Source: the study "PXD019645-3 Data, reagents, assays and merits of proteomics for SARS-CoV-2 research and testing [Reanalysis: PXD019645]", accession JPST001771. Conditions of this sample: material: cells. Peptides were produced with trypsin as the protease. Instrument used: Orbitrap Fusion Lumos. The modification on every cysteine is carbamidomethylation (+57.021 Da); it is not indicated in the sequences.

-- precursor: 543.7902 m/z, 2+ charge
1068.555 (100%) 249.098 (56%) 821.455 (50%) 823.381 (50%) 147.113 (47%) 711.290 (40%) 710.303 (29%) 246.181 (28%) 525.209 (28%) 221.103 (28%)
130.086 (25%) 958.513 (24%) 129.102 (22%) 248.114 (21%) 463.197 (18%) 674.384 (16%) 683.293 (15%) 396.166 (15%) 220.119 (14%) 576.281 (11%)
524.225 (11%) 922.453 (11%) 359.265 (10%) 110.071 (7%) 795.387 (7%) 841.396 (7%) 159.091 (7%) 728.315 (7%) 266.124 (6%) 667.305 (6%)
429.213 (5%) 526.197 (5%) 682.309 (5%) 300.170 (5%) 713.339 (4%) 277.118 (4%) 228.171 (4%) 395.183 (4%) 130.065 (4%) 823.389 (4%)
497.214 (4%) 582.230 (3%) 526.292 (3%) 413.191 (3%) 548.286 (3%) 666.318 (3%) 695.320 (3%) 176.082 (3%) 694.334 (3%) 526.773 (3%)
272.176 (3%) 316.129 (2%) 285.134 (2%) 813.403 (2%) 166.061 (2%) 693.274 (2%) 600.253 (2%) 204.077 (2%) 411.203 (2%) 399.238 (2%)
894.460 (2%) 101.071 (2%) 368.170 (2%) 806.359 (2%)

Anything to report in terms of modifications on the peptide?
Negative.

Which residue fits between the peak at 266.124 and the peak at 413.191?
Spacing 147.067 -> phenylalanine (F), residue mass 147.068.

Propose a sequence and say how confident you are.
QHFEWLVK
Confidence in the match: 0.99
Also possible: none

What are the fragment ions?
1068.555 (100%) [none] 249.098 (56%) [b2-NH3] 821.455 (50%) [y6] 823.381 (50%) [none] 147.113 (47%) [y1] 711.290 (40%) [b5-NH3] 710.303 (29%) [b5-H2O] 246.181 (28%) [y2] 525.209 (28%) [b4-NH3] 221.103 (28%) [none]
130.086 (25%) [y1-NH3] 958.513 (24%) [y7] 129.102 (22%) [y1-H2O] 248.114 (21%) [b2-H2O] 463.197 (18%) [int(FEW)] 674.384 (16%) [y5] 683.293 (15%) [none] 396.166 (15%) [b3-NH3] 220.119 (14%) [none] 576.281 (11%) [int(FEWL)]
524.225 (11%) [b4-H2O] 922.453 (11%) [b7-H2O] 359.265 (10%) [y3] 110.071 (7%) [imm. H] 795.387 (7%) [none] 841.396 (7%) [b6] 159.091 (7%) [imm. W] 728.315 (7%) [b5] 266.124 (6%) [b2] 667.305 (6%) [none]
429.213 (5%) [int(EWL)] 526.197 (5%) [none] 682.309 (5%) [none] 300.170 (5%) [int(WL)] 713.339 (4%) [none] 277.118 (4%) [int(FE)] 228.171 (4%) [y2-H2O] 395.183 (4%) [b3-H2O] 130.065 (4%) [none] 823.389 (4%) [b6-H2O]
497.214 (4%) [none] 582.230 (3%) [none] 526.292 (3%) [none] 413.191 (3%) [b3] 548.286 (3%) [none] 666.318 (3%) [none] 695.320 (3%) [none] 176.082 (3%) [none] 694.334 (3%) [none] 526.773 (3%) [none]
272.176 (3%) [int(WL-CO)] 316.129 (2%) [int(EW)] 285.134 (2%) [int(HF)] 813.403 (2%) [a6] 166.061 (2%) [none] 693.274 (2%) [none] 600.253 (2%) [int(HFEW)] 204.077 (2%) [none] 411.203 (2%) [int(EWL-H2O)] 399.238 (2%) [int(WLV)]
894.460 (2%) [none] 101.071 (2%) [a1] 368.170 (2%) [none] 806.359 (2%) [none]

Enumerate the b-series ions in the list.
b2, b3, b5 and b6.

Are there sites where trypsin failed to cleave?
Zero missed sites.

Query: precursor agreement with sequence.
We calculate m/z 543.7902, so the error is 0.0 ppm.

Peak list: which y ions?
y1, y2, y3, y5, y6 and y7.